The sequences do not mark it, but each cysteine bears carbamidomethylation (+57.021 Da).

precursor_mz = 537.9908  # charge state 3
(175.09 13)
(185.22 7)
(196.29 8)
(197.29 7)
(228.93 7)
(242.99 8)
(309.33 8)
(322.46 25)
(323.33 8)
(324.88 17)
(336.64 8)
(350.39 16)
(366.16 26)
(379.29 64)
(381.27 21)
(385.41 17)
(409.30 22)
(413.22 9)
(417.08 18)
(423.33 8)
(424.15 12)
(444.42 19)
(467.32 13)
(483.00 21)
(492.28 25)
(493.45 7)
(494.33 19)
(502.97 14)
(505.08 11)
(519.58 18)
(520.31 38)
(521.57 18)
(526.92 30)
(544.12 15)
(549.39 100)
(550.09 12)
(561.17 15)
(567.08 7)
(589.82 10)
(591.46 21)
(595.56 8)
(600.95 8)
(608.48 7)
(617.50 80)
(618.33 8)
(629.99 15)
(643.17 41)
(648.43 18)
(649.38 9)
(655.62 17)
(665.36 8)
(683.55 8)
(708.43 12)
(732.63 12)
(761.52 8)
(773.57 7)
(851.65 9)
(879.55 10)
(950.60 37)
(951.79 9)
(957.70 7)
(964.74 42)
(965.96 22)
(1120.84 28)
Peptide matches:
1) LADIIEPVLVGIGFR, 50%
2) LADIIEPVLVGLGFR, 50%
Neutral mass: 1610.951 Da
Marked peaks for the first candidate: y5 = 549.39, b12++ = 617.50, y3 = 379.29, b9 = 964.74, b11 = 1120.84, y4 = 492.28, y2 = 322.46, b9++ = 483.00, y7++ = 381.27, y6 = 648.43, a4 = 385.41, b6 = 655.62, y6++ = 324.88, b11++ = 561.17, y10++ = 544.12, y1 = 175.09, y6 isotope = 649.38, b8 = 851.65, b4 = 413.22, y7 = 761.52, b12-H2O++ = 608.48, y4 isotope = 493.45, y9 = 957.70, b2 = 185.22

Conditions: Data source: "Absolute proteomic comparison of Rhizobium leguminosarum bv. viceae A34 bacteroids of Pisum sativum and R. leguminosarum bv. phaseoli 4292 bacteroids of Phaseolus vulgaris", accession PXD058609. Experimental condition: material: root nodule bacteroids. The protein sample was treated with trypsin for digestion. Data were collected with CID fragmentation on LTQ Orbitrap. Expect fragment mass errors of up to 0.5 m/z.